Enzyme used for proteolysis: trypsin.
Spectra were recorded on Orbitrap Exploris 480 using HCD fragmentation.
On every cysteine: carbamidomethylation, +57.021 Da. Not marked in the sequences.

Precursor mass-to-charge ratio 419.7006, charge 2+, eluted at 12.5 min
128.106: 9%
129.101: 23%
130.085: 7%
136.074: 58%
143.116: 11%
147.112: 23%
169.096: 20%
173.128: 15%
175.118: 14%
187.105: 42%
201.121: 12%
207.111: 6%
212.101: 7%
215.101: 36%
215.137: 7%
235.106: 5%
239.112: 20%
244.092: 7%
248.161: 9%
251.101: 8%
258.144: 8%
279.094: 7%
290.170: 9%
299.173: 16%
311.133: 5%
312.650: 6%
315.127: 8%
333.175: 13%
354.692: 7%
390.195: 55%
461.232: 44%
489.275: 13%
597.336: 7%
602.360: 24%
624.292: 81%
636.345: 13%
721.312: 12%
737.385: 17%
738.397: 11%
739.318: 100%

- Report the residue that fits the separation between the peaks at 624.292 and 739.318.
  With a residue mass of 115.027, aspartate (D) matches the gap of 115.026.

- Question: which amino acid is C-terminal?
  It is lysine (K).

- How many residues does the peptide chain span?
  Residues: 8.

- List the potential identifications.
  VDYAGGEK
P(correct): 99%

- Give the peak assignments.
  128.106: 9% [none]
129.101: 23% [y1-H2O]
130.085: 7% [y1-NH3]
136.074: 58% [imm. Y]
143.116: 11% [none]
147.112: 23% [y1]
169.096: 20% [none]
173.128: 15% [none]
175.118: 14% [none]
187.105: 42% [a2]
201.121: 12% [none]
207.111: 6% [YA-CO internal]
212.101: 7% [none]
215.101: 36% [b2]
215.137: 7% [none]
235.106: 5% [YA internal]
239.112: 20% [none]
244.092: 7% [GGE internal]
248.161: 9% [none]
251.101: 8% [DY-CO internal]
258.144: 8% [y2-H2O]
279.094: 7% [DY internal]
290.170: 9% [none]
299.173: 16% [none]
311.133: 5% [none]
312.650: 6% [y6++]
315.127: 8% [AGGE internal]
333.175: 13% [y3]
354.692: 7% [none]
390.195: 55% [y4]
461.232: 44% [y5]
489.275: 13% [none]
597.336: 7% [none]
602.360: 24% [none]
624.292: 81% [y6]
636.345: 13% [none]
721.312: 12% [y7-H2O]
737.385: 17% [none]
738.397: 11% [none]
739.318: 100% [y7]

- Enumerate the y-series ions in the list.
  y1, y3, y4, y5, y6 and y7.

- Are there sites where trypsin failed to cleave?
  No missed cleavages.

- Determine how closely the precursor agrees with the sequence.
  From the calculated m/z, 419.7007, an error of -0.2 ppm follows.